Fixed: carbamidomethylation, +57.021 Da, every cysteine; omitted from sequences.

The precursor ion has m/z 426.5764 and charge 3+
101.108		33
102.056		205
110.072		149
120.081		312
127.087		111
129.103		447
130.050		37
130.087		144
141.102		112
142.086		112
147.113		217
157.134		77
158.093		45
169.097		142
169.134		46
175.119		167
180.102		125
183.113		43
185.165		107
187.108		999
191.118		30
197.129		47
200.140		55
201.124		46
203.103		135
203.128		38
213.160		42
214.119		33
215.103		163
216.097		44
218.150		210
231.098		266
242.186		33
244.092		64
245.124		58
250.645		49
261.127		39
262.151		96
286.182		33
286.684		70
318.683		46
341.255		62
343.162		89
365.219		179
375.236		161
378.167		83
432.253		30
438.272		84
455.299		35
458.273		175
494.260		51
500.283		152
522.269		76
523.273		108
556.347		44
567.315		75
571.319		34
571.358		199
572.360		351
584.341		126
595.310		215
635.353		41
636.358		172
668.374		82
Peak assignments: 147.113 = y1; 218.150 = y2; 365.219 = y3; 183.113 = y3++; 494.260 = y4; 595.310 = y5; 242.186 = b2; 341.255 = b3; 455.299 = b4; 584.341 = b5; 129.103 = y1-H2O; 130.087 = y1-NH3; 200.140 = y2-H2O; 201.124 = y2-NH3; 438.272 = b4-NH3; 567.315 = b5-NH3; 101.108 = a1; 556.347 = a5; 343.162 = VNE internal; 378.167 = TEF internal; 102.056 = immonium E; 120.081 = immonium F
Putative peptide: KLVNEVTEFAK (prob. 99%)
Molecular formula: C58H96N14O18 | Backbone bonds with an ion: 9 of 10 | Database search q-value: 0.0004 | Measured neutral mass: 1276.707 Da | Cleavage: one end was not made by the enzyme

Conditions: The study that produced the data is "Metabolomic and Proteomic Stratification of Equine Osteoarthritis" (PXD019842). The origin of the sample is Equus caballus. Recorded for this sample: material: synovial fluid; extract: native (no depletion). Digestion protease: trypsin. Instrument: Q Exactive.